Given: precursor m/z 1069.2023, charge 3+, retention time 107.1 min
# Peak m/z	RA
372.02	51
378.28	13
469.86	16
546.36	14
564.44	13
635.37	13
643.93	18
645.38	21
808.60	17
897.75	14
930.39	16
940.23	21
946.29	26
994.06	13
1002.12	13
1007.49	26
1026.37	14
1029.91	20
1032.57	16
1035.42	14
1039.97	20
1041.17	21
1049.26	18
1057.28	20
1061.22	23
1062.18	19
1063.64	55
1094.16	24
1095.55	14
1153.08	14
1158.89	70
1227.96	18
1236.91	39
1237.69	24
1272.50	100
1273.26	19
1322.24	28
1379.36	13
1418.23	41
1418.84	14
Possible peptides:
1) VSFDDVAGVEEAKEDLQEIVEFLRDPQK (90%)
Modifications: none; Molecular formula: C141H221N35O50; Calculated mass: 3204.5827 Da; Protein match: ATP-dependent zinc metalloprotease FtsH (ftsH, A0A1S1P8X0); Taxon: Methylorubrum extorquens; Stretches of unproven order: V1-S2, F3-D4, G8-V9, E11-A12, E14-V20, E21-D25, P26-K28
Assigned peaks: {"372.02": "y3 +PQK", "1032.57": "y8", "930.39": "y15²⁺", "994.06": "y16²⁺ +K", "1094.16": "y18²⁺ +EA", "1158.89": "y19²⁺ +E", "1236.91": "y21²⁺ +GV", "1272.50": "y22²⁺ +A", "1379.36": "y24²⁺ +DV", "1007.49": "y26³⁺ +FD", "564.44": "b5", "546.36": "b5-H2O", "645.38": "b6-H2O", "635.37": "a6", "1063.64": "precursor-H2O³⁺"}

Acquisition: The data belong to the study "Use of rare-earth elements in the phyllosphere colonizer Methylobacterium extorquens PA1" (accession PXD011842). The sample analysed here came from Methylorubrum extorquens PA1. For digestion, trypsin was used. Mass spectrometer: Orbitrap Fusion. Fragmentation method: HCD. Low-resolution MS/MS; allow 0.5 m/z on fragment masses.